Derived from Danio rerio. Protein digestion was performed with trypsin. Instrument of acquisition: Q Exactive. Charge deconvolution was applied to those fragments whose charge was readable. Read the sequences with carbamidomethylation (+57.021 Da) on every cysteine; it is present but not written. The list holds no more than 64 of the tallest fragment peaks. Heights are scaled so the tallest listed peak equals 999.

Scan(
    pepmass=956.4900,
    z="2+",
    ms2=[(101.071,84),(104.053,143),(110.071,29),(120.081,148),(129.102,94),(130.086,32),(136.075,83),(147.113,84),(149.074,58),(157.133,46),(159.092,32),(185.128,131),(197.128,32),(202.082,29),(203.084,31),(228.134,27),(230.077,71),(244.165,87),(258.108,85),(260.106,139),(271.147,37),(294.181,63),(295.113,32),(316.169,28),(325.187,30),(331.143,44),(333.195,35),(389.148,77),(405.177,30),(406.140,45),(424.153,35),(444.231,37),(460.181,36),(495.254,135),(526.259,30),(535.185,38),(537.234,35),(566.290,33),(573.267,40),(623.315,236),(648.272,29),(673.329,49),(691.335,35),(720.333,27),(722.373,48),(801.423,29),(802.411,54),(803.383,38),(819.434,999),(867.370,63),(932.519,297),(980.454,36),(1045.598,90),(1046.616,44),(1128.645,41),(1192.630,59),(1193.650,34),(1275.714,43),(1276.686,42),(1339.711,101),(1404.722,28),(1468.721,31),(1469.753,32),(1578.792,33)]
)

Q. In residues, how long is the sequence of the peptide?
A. The peptide has 17 residues.

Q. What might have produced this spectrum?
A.
- LAMQEFM[+15.9949]ILPVGASNFK (very high)

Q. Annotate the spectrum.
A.
ion	m/z
imm Q	101.071
imm M	104.053
imm F	120.081
y1-H2O	129.102
y1-NH3	130.086
y1	147.113
a2	157.133
b2	185.128
internal PV	197.128
internal SN	202.082
internal AM	203.084
internal VGA	228.134
internal QE	258.108
internal MQ	260.106
y2	294.181
internal FM[+15.9949]	295.113
b3	316.169
internal PVGA	325.187
internal AMQ	331.143
internal MQE	389.148
internal QEF	405.177
internal EFM[+15.9949]-H2O	406.140
internal EFM[+15.9949]	424.153
b4	444.231
internal AMQE	460.181
y4	495.254
internal PVGASN	526.259
internal EFM[+15.9949]I	537.234
y5	566.290
b5	573.267
y6	623.315
b6	720.333
y7	722.373
y8-H2O	801.423
y8-NH3	802.411
y8	819.434
b7	867.370
y9	932.519
b8	980.454
y10	1045.598
y11-CH4SO	1128.645
y11	1192.630
y12-CH4SO	1275.714
y12	1339.711
y14-H2O	1578.792

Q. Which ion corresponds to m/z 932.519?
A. m/z 932.519, ion y9, the last 9 residues (LPVGASNFK), charge 1+.

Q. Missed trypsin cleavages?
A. It has none.

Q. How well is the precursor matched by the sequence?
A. Using the theoretical m/z of 956.4890, one obtains an error of +1.1 ppm.

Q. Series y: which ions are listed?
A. y1, y2, y4, y5, y6, y7, y8, y9, y10, y11 and y12.